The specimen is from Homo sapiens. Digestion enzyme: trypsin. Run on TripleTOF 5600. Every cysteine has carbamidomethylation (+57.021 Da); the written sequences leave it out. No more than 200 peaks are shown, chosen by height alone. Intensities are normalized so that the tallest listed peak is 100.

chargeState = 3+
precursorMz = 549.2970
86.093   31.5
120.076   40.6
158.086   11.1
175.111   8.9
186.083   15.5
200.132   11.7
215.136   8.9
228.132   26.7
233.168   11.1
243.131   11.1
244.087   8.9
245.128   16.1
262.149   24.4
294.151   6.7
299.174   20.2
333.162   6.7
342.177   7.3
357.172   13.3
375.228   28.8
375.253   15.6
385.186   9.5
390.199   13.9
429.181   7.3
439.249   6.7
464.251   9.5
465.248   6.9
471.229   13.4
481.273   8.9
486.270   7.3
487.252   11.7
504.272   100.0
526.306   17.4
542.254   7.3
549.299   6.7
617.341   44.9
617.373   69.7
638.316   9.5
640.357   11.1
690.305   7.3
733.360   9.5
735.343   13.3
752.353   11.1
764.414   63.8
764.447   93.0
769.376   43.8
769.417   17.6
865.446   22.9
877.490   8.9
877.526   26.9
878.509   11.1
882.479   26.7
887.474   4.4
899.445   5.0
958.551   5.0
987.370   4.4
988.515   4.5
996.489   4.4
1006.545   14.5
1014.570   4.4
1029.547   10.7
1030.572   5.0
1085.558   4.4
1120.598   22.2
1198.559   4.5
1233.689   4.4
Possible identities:
* NAININELFIEISR [confident]
Formula: C73H120N20O23
Monoisotopic mass: 1644.8835 Da
Mass error: -8.7 ppm
Backbone bonds with an ion: 10 of 13
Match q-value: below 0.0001
From protein: Ras-related protein Rab-22A (RAB22A, Q9UL26)
Location: 151-164
Species: Homo sapiens
Residues whose order the peaks leave open: N1-I3, S13-R14
Assigned peaks: 245.13 = y2-NH3 | 262.15 = y2 | 299.17 = b3 | 342.18 = int(NIN) | 375.23 = y3 | 486.27 = y4-H2O | 487.25 = y4-NH3 | 504.27 = y4 | 526.31 = b5 | 549.30 = precursor 3+ | 617.34 = y10 2+ | 617.37 = y5 | 752.35 = b7-NH3 | 769.38 = b7 | 865.45 = b8-NH3 | 877.53 = y7 | 882.48 = b8 | 1006.55 = y8 | 1029.55 = b9 | 1120.60 = y9 | 1233.69 = y10